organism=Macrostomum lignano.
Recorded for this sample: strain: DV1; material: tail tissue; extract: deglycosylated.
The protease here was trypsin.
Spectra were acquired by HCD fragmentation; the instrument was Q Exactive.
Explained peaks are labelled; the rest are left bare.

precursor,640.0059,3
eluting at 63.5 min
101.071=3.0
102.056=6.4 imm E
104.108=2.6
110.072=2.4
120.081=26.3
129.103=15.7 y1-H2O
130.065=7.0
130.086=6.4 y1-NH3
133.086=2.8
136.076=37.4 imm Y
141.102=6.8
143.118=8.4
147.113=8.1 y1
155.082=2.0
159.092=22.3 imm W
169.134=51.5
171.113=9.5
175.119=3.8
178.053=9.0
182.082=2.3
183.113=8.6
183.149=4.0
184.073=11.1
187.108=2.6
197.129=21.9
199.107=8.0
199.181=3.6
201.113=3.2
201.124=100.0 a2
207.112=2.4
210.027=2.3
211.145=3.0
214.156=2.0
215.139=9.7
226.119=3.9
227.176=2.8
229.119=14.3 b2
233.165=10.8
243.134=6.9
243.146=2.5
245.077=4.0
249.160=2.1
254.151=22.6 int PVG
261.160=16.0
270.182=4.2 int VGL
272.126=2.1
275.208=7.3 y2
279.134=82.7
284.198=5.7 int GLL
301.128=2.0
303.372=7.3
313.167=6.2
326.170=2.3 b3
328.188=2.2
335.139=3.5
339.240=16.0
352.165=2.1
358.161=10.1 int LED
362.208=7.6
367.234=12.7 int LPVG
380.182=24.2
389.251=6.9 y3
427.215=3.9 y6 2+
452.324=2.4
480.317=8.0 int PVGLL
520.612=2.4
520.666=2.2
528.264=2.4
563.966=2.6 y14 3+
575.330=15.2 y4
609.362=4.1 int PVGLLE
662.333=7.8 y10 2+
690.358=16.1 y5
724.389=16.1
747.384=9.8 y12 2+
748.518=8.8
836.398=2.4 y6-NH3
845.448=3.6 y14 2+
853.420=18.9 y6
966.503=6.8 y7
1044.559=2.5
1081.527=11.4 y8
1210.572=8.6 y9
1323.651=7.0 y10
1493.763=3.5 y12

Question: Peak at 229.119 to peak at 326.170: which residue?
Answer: The gap equals 97.051 and corresponds to proline (P), which has a residue mass of 97.053.

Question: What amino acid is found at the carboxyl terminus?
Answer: Lysine, i.e. K.

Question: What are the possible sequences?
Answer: DLPVGLLEDIYDWNKK
Estimated confidence: high